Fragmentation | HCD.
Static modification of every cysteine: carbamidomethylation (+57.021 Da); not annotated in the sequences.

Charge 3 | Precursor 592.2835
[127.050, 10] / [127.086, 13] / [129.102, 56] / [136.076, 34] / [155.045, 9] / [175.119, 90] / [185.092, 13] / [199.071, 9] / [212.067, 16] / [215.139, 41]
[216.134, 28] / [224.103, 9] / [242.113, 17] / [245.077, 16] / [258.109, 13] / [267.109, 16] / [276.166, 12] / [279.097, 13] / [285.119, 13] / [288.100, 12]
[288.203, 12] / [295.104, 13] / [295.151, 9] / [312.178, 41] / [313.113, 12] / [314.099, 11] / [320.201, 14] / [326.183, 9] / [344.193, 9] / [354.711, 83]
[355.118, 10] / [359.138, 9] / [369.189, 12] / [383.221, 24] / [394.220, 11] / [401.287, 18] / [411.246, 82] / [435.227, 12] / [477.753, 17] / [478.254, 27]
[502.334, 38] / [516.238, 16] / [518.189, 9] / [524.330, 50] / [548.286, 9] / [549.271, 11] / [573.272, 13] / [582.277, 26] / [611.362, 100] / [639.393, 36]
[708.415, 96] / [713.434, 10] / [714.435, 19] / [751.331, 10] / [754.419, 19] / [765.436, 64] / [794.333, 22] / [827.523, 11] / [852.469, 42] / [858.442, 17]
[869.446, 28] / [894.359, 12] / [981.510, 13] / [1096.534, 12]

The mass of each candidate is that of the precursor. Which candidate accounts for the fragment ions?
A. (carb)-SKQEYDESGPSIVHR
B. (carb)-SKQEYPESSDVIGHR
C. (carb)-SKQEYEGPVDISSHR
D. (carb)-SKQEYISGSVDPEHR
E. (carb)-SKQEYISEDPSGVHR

Select A ((carb)-SKQEYDESGPSIVHR). b and y ion matches: 14 for A, 4 for B, 4 for C, 4 for D and 5 for E.

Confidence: 99%
Ions assigned: {"y_5": 611.362, "y_6": 708.415, "y_1": 175.119, "y_6^2+": 354.711, "y_3": 411.246, "y_7": 765.436, "y_4": 524.330, "y_8": 852.469, "y_2": 312.178, "imm Y": 136.076, "y_7^2+": 383.221, "b_6": 794.333, "b_2-NH3": 242.113, "b_4": 516.238, "internal-DE": 245.077, "internal-QE": 258.109, "y_9": 981.510, "internal-PS": 185.092, "internal-YD": 279.097, "y_10": 1096.534, "b_3-H2O": 369.189, "y_3-NH3": 394.220, "y_2-NH3": 295.151}